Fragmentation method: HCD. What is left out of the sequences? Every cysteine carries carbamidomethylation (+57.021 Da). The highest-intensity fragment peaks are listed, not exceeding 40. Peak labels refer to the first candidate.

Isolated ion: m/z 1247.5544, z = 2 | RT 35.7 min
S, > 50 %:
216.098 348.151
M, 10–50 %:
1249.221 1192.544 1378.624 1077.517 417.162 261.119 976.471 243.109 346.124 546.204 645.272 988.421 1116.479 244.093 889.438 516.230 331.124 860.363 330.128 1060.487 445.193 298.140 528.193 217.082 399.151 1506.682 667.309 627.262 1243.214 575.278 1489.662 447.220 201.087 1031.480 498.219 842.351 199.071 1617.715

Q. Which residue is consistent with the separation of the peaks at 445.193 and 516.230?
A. The gap equals 71.037 and corresponds to alanine (A), which has a residue mass of 71.037.

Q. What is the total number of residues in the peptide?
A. Residue count: 22.

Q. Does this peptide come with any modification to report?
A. No modification to report.

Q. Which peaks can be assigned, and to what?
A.
261.119	y2 +QN
348.151	y3 +S
447.220	y4 +V
575.278	y5 +Q
889.438	y8 +KGE
976.471	y9 +S
1077.517	y10 +T
1192.544	y11 +D
1378.624	y12 +W
1506.682	y13 +Q
445.193	b4
516.230	b5 +A
645.272	b6 +E
860.363	b8 +SQ
988.421	b9 +Q
1116.479	b10 +Q
243.109	y2-H2O
244.093	y2-NH3
331.124	y3-NH3
1060.487	y10-NH3
1489.662	y13-NH3
1617.715	y14-NH3
298.140	b3-H2O
498.219	b5-H2O
627.262	b6-H2O
842.351	b8-H2O
199.071	internal-SE-H2O
201.087	internal-EA
216.098	internal-SQ
217.082	internal-SE
330.128	internal-EEA
346.124	internal-SEE
417.162	internal-SEEA

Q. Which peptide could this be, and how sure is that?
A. VSEEAESQQQWDTSKGEQVSQN
P(correct): 99%